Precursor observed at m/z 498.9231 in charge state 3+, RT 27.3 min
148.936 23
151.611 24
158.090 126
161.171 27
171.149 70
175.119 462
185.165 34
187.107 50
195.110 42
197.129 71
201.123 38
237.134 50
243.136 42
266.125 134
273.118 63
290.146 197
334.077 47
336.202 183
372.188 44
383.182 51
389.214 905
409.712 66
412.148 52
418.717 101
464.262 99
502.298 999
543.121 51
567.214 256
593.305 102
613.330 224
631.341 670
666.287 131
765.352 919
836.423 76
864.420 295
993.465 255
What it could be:
1) VVHQEGDVEIVDR - 0.99
Calculated monoisotopic mass: 1493.7474 Da; Error: +0.0 ppm; Bonds covered: 9 of 12; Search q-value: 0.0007; Precursor neutral mass: 1493.747 Da
Peaks accounted for:
158.090,y1-NH3
171.149,a2
175.119,y1
195.110,y3²⁺
237.134,int. VH
243.136,int. EI
266.125,int. HQ
273.118,y2-NH3
290.146,y2
336.202,b3
372.188,y3-NH3
383.182,b7²⁺
389.214,y3
464.262,b4
502.298,y4
593.305,b5
613.330,y5-H2O
631.341,y5
765.352,b7
836.423,a8
864.420,b8
993.465,b9

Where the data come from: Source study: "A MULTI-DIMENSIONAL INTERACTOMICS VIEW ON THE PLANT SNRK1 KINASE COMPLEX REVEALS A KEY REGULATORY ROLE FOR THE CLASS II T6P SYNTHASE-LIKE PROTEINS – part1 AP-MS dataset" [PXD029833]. Species sampled: Arabidopsis thaliana. Proteolysis: trypsin.